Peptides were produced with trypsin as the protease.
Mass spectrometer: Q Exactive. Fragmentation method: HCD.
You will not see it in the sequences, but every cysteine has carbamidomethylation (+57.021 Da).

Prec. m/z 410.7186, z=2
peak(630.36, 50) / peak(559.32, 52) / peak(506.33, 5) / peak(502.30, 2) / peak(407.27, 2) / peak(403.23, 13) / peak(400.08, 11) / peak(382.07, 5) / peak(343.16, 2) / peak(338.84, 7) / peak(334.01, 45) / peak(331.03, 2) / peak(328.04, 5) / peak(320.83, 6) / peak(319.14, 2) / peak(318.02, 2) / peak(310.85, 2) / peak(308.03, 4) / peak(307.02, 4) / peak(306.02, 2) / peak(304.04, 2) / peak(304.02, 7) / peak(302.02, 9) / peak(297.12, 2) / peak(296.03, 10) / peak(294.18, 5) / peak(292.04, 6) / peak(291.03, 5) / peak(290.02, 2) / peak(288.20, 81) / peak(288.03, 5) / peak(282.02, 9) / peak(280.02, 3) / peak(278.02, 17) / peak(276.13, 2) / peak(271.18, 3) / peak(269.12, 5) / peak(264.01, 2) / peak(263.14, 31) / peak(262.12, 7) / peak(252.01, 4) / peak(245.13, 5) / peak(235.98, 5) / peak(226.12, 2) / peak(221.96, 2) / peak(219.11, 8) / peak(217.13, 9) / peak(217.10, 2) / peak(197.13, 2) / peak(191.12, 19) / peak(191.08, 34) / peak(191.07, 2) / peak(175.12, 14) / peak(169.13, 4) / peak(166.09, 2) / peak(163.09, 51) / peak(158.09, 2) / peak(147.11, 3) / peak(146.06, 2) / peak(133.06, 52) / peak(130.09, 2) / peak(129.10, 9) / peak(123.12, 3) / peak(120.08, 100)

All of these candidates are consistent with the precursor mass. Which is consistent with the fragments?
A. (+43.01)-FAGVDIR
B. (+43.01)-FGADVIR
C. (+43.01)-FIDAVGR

A.

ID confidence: probable, 85%
Explained peaks: Imm-F = 120.08, y1-NH3 = 158.09, a1 = 163.09, y1 = 175.12, b1 = 191.08, b2 = 262.12, y2-NH3 = 271.18, y2 = 288.20, b3 = 319.14, internal AGVD = 343.16, y3 = 403.23, y4 = 502.30, y5 = 559.32, y6 = 630.36